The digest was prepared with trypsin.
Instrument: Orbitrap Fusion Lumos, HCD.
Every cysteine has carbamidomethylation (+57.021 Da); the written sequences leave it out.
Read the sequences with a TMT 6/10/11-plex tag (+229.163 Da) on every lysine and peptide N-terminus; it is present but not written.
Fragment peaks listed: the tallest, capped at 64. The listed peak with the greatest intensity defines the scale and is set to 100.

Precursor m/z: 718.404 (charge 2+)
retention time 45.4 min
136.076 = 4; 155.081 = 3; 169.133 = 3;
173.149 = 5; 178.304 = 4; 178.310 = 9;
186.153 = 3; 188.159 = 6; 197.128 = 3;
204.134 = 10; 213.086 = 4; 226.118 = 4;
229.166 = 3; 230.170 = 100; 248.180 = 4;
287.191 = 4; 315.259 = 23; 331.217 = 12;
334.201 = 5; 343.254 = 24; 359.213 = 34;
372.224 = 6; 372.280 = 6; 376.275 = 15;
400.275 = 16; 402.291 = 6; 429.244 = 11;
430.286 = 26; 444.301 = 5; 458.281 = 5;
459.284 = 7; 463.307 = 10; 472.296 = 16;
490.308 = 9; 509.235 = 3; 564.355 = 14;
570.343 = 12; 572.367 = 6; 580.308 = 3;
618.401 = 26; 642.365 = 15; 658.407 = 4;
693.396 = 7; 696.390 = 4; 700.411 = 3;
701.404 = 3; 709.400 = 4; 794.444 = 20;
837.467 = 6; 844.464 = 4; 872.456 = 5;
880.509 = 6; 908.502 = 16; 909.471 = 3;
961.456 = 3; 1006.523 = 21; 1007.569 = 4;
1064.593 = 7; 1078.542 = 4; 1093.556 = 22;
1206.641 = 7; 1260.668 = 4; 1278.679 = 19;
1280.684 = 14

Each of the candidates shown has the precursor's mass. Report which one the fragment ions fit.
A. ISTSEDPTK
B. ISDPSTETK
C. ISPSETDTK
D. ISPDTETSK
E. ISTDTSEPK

Option: D; peptide: ISPDTETSK. Number of matched b and y ions: 5 for A, 7 for B, 8 for C, 12 for D and 5 for E.

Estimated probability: 0.99
Peak identities: cleaved tag at 230.170; a1 at 315.259; b1 at 343.254; y1 at 376.275; a2 at 402.291; b2 at 430.286; y2 at 463.307; y3 at 564.355; b4 at 642.365; y4 at 693.396; p-H2O 2+ at 709.400; y5 at 794.444; a6 at 844.464; b6 at 872.456; y6 at 909.471; y7 at 1006.523; y8 at 1093.556